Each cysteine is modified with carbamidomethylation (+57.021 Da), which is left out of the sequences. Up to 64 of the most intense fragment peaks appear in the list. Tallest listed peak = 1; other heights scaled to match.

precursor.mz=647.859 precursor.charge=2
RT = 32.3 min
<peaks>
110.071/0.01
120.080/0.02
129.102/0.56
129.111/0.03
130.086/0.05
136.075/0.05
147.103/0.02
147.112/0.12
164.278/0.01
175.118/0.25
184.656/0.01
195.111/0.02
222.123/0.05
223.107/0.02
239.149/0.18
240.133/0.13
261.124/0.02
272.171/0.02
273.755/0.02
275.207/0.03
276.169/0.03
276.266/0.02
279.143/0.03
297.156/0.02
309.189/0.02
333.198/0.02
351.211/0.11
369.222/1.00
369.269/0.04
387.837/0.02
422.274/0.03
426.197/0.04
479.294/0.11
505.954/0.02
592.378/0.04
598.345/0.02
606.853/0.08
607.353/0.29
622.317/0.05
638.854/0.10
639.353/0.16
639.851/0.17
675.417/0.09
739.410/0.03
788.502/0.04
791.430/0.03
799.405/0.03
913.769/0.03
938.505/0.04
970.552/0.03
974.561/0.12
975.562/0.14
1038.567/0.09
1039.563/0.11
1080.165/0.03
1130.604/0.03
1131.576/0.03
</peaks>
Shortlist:
- QKGELM[Oxidation]IGFKK - very strong
Calculated monoisotopic mass: 1293.7115 Da; Intensity explained: 50%; Source protein: Testis-expressed protein 9 (TEX9, Q8N6V9); Position in protein: 344-354; Stretches of unproven order: Q1-K2, G3-L5
Marked peaks: 129.102 = y1-H2O, 239.149 = b2-H2O, 639.851 = p-NH3++ isotope, 639.353 = p-NH3++, 975.562 = y9-CH4SO isotope, 240.133 = b2-NH3, 147.112 = y1, 974.561 = y9-CH4SO, 479.294 = y4, 1039.563 = y9 isotope, 638.854 = p-H2O++, 1038.567 = y9, 675.417 = y6-CH4SO, 130.086 = y1-NH3, 788.502 = y7-CH4SO, 592.378 = y5, 426.197 = b4-NH3, 275.207 = y2, 739.410 = y6, 1130.604 = b10-H2O, 1131.576 = b10-NH3, 799.405 = b7-NH3, 422.274 = y3, 297.156 = b3-NH3, 120.080 = imm F

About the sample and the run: Sample: Homo sapiens. Digested with trypsin. The fragments were produced by HCD.